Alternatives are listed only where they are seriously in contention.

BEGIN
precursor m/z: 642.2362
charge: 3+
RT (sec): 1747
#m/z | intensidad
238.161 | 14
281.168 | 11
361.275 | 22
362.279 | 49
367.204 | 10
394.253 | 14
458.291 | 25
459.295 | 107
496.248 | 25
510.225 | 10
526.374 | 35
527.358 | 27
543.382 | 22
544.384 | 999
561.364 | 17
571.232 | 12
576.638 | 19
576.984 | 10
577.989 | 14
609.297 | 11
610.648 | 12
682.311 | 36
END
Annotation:
* 238.161 = y2 +GR[Label:13C(6)]
* 367.204 = y3 +E
* 496.248 = y4 +E
* 682.311 = y6 +GE
Sequence: LIHGEDS[Phospho]DS[Phospho]EGEEEGR[Label:13C(6)] (0.80)
Neutral mass: 1923.687 Da

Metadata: Taxon: Homo sapiens. Conditions of this sample: strain: Jurkat (CD22BBz CAR clone) co-incubated with NALM6; material: cells; time: 15 min co-incubation; extract: phosphopeptides (TiO2 and Fe-NTA enrichment); fraction: high pH fraction 6. The digesting enzyme was trypsin. Instrument: Q Exactive HF-X; fragmentation: HCD.